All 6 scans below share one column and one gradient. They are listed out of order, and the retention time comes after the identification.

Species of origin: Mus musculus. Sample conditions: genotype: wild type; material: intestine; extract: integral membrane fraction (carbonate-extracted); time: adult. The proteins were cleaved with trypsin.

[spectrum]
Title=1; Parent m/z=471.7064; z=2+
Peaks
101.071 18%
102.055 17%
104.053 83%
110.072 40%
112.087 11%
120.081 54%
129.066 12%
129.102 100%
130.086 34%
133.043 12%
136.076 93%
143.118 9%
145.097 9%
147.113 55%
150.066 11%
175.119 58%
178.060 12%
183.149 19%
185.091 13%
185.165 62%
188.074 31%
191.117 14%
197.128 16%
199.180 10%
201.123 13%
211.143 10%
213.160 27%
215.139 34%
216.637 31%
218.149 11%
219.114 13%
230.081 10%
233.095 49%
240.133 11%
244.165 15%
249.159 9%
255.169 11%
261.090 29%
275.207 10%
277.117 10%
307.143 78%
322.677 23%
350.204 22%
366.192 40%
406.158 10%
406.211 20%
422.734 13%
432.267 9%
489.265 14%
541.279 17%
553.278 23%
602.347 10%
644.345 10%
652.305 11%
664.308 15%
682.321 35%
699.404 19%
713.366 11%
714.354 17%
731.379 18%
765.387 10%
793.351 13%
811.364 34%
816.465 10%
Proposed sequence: MEEFVC(+57.02)K
How sure: 0.99
Lower-ranked matches: none
Peaks accounted for: 147.113 -> y1, 307.143 -> y2, 406.211 -> y3, 553.278 -> y4, 682.321 -> y5, 811.364 -> y6, 261.090 -> b2, 129.102 -> y1-H2O, 130.086 -> y1-NH3, 664.308 -> y5-H2O, 793.351 -> y6-H2O, 233.095 -> a2, 406.158 -> internal EEF, 102.055 -> imm E, 104.053 -> imm M, 120.081 -> imm F, 133.043 -> imm C(cam)
Recorded at 53.0 min

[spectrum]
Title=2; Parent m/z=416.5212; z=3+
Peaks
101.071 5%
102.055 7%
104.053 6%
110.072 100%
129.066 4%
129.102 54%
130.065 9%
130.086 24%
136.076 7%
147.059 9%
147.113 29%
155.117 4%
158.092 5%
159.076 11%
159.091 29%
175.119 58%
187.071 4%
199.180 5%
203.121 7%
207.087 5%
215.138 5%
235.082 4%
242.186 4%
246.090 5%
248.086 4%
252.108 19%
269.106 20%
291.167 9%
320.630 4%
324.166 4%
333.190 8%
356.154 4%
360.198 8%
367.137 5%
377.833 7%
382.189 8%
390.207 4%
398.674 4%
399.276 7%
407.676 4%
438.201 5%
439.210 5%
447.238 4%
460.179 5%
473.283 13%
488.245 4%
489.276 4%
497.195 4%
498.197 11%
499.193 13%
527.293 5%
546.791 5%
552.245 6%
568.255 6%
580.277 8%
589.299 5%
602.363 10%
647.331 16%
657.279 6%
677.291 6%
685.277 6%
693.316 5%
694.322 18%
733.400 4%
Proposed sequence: MHLGEQNM(+15.99)GSK
How sure: 0.99
Lower-ranked matches: none
Peaks accounted for: 147.113 -> y1, 291.167 -> y3, 438.201 -> y4, 552.245 -> y5, 269.106 -> b2, 382.189 -> b3, 439.210 -> b4, 568.255 -> b5, 129.102 -> y1-H2O, 130.086 -> y1-NH3, 488.245 -> y5-CH4SO, 499.193 -> b9-NH3++, 101.071 -> imm Q, 102.055 -> imm E, 104.053 -> imm M, 110.072 -> imm H
Recorded at 27.4 min

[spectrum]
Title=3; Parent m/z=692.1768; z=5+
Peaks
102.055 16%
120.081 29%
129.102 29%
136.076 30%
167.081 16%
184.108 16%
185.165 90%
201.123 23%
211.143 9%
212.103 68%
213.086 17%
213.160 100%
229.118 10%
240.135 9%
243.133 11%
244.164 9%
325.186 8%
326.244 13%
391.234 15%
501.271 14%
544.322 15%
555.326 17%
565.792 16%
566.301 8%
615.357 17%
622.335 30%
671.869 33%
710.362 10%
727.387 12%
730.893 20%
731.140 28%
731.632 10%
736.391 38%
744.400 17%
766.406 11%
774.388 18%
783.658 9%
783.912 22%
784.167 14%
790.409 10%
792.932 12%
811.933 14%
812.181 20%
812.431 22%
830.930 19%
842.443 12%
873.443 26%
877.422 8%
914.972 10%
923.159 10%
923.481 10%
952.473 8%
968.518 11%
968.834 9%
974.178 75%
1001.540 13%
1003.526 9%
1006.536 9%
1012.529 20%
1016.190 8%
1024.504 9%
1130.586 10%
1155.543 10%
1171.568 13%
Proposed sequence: LVLPNPGLEERIPSLDELEVIEKEEAGSRPK
How sure: 0.99
Lower-ranked matches: none
Peaks accounted for: 244.164 -> y2, 544.322 -> y5, 615.357 -> y6, 744.400 -> y7, 873.443 -> y8, 1001.540 -> y9, 501.271 -> y9++, 1130.586 -> y10, 565.792 -> y10++, 622.335 -> y11++, 671.869 -> y12++, 736.391 -> y13++, 792.932 -> y14++, 914.972 -> y16++, 974.178 -> y26+++, 213.160 -> b2, 326.244 -> b3, 129.102 -> y1-H2O, 185.165 -> a2, 184.108 -> internal PN-CO, 201.123 -> internal SL, 211.143 -> internal LP, 212.103 -> internal PN, 229.118 -> internal LD, 243.133 -> internal LE, 325.186 -> internal LPN, 102.055 -> imm E
Recorded at 130.5 min

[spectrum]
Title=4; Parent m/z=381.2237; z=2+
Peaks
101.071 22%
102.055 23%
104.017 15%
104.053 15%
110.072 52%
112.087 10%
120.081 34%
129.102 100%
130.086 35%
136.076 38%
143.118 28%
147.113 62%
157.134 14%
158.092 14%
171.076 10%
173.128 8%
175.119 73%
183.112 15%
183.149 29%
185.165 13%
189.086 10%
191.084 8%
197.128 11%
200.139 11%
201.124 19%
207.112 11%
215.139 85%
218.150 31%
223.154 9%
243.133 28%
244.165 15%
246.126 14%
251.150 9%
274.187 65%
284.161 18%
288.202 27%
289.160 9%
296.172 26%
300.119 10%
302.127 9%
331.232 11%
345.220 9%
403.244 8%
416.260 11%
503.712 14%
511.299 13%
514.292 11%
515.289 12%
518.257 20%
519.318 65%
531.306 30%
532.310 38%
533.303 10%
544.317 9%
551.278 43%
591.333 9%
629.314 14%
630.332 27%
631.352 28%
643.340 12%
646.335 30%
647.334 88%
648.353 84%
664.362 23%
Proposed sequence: IESTLAK
How sure: 0.95
Lower-ranked matches: none
Peaks accounted for: 147.113 -> y1, 218.150 -> y2, 331.232 -> y3, 519.318 -> y5, 648.353 -> y6, 243.133 -> b2, 129.102 -> y1-H2O, 130.086 -> y1-NH3, 200.139 -> y2-H2O, 201.124 -> y2-NH3, 215.139 -> a2, 102.055 -> imm E
Recorded at 29.6 min

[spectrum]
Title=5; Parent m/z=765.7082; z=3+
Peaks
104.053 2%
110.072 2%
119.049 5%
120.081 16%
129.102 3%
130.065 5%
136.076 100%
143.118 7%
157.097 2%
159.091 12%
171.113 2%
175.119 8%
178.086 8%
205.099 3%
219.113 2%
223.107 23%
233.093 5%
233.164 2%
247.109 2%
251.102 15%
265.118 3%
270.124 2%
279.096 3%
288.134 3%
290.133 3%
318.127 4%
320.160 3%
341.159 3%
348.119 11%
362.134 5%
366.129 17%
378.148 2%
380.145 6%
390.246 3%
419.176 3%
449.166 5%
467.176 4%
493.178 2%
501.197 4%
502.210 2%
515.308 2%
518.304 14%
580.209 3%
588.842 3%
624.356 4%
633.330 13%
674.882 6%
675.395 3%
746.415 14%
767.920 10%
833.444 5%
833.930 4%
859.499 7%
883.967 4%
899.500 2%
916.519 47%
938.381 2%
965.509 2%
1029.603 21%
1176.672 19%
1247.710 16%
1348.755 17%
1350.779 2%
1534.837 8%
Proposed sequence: YSDYTMWTAFLGLLDQSKR
How sure: 0.99
Lower-ranked matches: none
Peaks accounted for: 175.119 -> y1, 390.246 -> y3, 518.304 -> y4, 633.330 -> y5, 746.415 -> y6, 859.499 -> y7, 916.519 -> y8, 1029.603 -> y9, 515.308 -> y9++, 1176.672 -> y10, 588.842 -> y10++, 1247.710 -> y11, 624.356 -> y11++, 1348.755 -> y12, 674.882 -> y12++, 1534.837 -> y13, 767.920 -> y13++, 833.444 -> y14++, 883.967 -> y15++, 251.102 -> b2, 366.129 -> b3, 899.500 -> y8-NH3, 233.093 -> b2-H2O, 348.119 -> b3-H2O, 223.107 -> a2, 143.118 -> internal LG-CO, 171.113 -> internal LG, 219.113 -> internal AF, 247.109 -> internal YT-H2O, 265.118 -> internal YT, 270.124 -> internal WT-H2O, 279.096 -> internal DY, 288.134 -> internal WT, 290.133 -> internal MW-CO, 318.127 -> internal MW, 320.160 -> internal TAF, 362.134 -> internal DYT-H2O, 380.145 -> internal DYT, 419.176 -> internal TMW, 467.176 -> internal SDYT, 104.053 -> imm M, 120.081 -> imm F, 136.076 -> imm Y, 159.091 -> imm W
Recorded at 141.9 min

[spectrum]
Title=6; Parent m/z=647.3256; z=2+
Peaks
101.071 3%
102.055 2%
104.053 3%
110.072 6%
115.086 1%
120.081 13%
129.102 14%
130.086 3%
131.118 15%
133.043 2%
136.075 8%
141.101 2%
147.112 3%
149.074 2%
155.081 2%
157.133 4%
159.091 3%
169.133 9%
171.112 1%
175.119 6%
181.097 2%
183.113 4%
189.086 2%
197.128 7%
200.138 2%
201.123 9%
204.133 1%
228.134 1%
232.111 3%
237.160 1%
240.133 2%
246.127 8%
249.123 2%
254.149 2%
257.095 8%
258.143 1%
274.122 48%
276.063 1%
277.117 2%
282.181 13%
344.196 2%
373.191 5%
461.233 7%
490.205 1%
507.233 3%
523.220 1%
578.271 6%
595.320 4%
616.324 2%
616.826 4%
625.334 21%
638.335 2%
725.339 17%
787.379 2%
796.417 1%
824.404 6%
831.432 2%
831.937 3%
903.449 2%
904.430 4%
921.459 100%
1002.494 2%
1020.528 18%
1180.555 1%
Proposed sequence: LC(+57.02)VPVFANMSR
How sure: 0.99
Lower-ranked matches: none
Peaks accounted for: 175.119 -> y1, 507.233 -> y4, 578.271 -> y5, 725.339 -> y6, 824.404 -> y7, 921.459 -> y8, 461.233 -> y8++, 1020.528 -> y9, 1180.555 -> y10, 274.122 -> b2, 373.191 -> b3, 490.205 -> y4-NH3, 903.449 -> y8-H2O, 904.430 -> y8-NH3, 246.127 -> a2, 169.133 -> internal VP-CO, 197.128 -> internal VP, 344.196 -> internal PVF, 104.053 -> imm M, 120.081 -> imm F, 133.043 -> imm C(cam)
Recorded at 107.4 min